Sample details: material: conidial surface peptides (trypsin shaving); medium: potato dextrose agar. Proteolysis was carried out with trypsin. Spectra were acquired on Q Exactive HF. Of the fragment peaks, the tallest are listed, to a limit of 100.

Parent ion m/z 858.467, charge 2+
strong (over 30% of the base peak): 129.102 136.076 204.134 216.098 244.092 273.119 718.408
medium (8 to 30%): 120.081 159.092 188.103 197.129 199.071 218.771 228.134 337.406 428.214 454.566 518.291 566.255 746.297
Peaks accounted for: 129.102 = y1-H2O+, 188.103 = a2+, 199.071 = b2-NH3+, 204.134 = y2+, 216.098 = b2+, 228.134 = internal-NL, 273.119 = b3+, 518.291 = y5+, 718.408 = y7+
Rank 1: NTGLTNLNGISLNTVGK, 0.90
Formula: C72H126N22O26; Measured neutral mass: 1714.919 Da; Cleavage: one end was not made by the enzyme